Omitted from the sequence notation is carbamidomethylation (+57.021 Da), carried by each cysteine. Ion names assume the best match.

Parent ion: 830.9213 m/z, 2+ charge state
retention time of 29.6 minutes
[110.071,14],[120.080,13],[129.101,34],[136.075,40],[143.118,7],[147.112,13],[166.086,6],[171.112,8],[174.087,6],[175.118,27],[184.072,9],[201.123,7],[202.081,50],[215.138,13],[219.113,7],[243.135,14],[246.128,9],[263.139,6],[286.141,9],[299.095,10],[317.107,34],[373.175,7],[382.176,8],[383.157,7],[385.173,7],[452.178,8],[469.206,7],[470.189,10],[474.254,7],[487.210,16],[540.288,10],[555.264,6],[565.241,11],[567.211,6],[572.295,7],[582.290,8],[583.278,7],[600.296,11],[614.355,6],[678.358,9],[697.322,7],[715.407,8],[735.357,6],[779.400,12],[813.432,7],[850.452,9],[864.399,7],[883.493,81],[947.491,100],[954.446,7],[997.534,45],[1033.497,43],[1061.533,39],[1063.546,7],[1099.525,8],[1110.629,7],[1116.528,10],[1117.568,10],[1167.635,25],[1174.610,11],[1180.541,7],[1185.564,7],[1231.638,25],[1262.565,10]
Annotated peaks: 175.118 is y1 +R | 678.358 is y6 | 779.400 is y7 +T | 850.452 is y8 +A | 947.491 is y9 +P | 474.254 is y9^2+ | 1061.533 is y10 +N | 1174.610 is y11 +L | 1231.638 is y12 +G | 202.081 is b2 +NS | 317.107 is b3 +D | 487.210 is b5 +LG | 600.296 is b6 +L | 614.355 is y6-CH4SO | 715.407 is y7-CH4SO | 883.493 is y9-CH4SO | 997.534 is y10-CH4SO | 1167.635 is y12-CH4SO | 184.072 is b2-H2O | 299.095 is b3-H2O | 469.206 is b5-H2O | 470.189 is b5-NH3 | 582.290 is b6-H2O | 583.278 is b6-NH3 | 697.322 is b7-NH3 | 174.087 is a2 | 143.118 is internal LG-CO | 171.112 is internal LG
ID: NSDLGLNPATSGM[+15.9949]VIR (99%)
Modifications: oxidation on M13
Mass error: +1.8 ppm
Share of listed intensity explained: 60%
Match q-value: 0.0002
Precursor neutral mass: 1659.828 Da
Residues the ladder does not order: N1-S2, S11-I15

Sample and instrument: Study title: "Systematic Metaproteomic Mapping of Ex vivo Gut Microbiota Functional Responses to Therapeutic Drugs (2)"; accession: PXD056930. Recorded for this sample: organism: human gut metagenome; material: feces (ex vivo cultured gut microbiota). Digestion protease: trypsin. Run on Orbitrap Exploris 480, fragmented with HCD.